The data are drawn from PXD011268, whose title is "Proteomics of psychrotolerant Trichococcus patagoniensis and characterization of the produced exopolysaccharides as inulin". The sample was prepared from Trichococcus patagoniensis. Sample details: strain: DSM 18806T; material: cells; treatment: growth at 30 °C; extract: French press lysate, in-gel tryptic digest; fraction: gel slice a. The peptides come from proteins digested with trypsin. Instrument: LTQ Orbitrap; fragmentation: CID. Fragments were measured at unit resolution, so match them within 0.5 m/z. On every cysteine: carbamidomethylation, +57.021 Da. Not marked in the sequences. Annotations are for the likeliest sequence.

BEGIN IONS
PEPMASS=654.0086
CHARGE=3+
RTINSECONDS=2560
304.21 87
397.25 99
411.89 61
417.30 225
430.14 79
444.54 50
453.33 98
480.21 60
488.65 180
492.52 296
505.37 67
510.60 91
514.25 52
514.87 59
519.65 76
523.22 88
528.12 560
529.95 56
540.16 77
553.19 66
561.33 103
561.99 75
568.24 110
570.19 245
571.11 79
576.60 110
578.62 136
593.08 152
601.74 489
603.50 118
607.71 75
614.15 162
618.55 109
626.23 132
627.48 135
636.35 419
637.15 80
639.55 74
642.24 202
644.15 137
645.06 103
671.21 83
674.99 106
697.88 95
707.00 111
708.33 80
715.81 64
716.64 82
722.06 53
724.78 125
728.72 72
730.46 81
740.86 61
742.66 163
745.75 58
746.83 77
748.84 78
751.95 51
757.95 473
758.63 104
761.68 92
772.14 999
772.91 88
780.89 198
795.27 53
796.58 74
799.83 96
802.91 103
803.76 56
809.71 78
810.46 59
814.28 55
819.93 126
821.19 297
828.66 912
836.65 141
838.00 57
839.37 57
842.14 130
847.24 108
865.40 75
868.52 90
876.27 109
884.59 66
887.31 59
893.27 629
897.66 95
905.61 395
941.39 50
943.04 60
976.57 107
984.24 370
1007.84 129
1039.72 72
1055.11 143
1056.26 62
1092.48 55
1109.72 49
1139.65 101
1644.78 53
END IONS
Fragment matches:
- y7^2+, 453.33
- y8^2+, 488.65
- b9^2+, 492.52
- b5, 523.22
- b10^2+, 528.12
- y4, 529.95
- y9^2+, 570.19
- b11^2+, 601.74
- y5, 644.15
- b7, 708.33
- b13^2+, 715.81
- y6, 757.95
- b14^2+, 772.14
- b15-H2O^2+, 819.93
- b8, 821.19
- b15^2+, 828.66
- y7-H2O, 887.31
- b16^2+, 893.27
- y7, 905.61
- b9, 984.24
Peptide: NGLHTNALYAFNNILER
Probability correct: 0.99
Chemical formula: C87H134N26O26
Calculated mass: 1958.9963 Da
Intensity explained: 46%
Source protein: DNA polymerase I (polA, A0A2T5IQV1)
Position in protein: 34-50
Taxon: Trichococcus patagoniensis
Observed mass: 1959.004 Da
Stretches of unproven order: N1-T5, N6-A7